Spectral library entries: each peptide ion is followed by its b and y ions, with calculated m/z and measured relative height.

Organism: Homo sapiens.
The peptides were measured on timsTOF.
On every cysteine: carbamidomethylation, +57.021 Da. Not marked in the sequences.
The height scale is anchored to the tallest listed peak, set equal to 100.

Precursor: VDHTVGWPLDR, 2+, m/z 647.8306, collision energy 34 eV
453.209/100.0 b4
743.383/100.0 y6
842.452/80.0 y7
500.283/72.3 y4
552.278/44.5 b5
352.162/41.3 b3
290.146/40.0 y2
795.378/40.0 b7
943.500/39.4 y8
892.431/38.7 b8
609.299/35.5 b6
686.362/23.2 y5
1080.558/5.8 y9

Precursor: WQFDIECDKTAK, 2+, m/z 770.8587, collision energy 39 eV
722.350/100.0 y6
577.241/79.6 b4
315.145/77.8 b2
1394.604/75.9 b11
462.214/74.1 b3
964.477/71.3 y8
851.393/60.2 y7
1079.504/51.9 y9
1226.572/45.4 y10
819.367/35.2 b6
447.293/17.6 y4

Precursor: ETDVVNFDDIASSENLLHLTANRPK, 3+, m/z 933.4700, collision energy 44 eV
997.519/100.0 y18++
1128.074/95.9 y20++
445.193/87.8 b4
936.537/83.8 y8
790.431/74.0 y14++
544.261/66.5 b5
1071.053/61.9 y19++
514.310/56.6 y4
940.005/54.3 y17++
882.492/51.5 y16++
658.304/50.3 b6
346.124/49.7 b3
799.478/49.7 y7
1177.609/46.2 y21++
1049.621/43.4 y9
400.267/41.6 y3
686.394/37.6 y6
585.347/35.3 y5
1227.143/31.2 y22++
825.950/30.6 y15++
746.915/30.1 y13++
1219.548/23.1 b11
638.878/13.3 y11++

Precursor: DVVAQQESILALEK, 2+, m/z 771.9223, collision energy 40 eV
1030.578/100.0 y9
573.361/81.0 y5
460.277/74.3 y4
215.103/71.4 b2
389.239/71.4 y3
641.325/63.8 b6
902.519/62.8 y8
314.171/60.9 b3
1267.689/54.3 b12
385.208/51.4 b4
970.484/49.5 b9
686.445/36.2 y6
1158.636/36.2 y10
773.477/32.4 y7
1154.605/28.6 b11
770.368/26.7 b7
1229.674/20.0 y11

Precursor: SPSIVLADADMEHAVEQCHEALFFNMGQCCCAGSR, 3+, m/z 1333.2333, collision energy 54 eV
385.208/100.0 b4
1110.488/48.9 b20++
870.302/43.9 y7
484.277/38.8 b5
783.425/37.4 b8
319.172/33.1 y3
1449.585/23.0 y24++
969.489/22.3 b10
1055.382/10.1 y9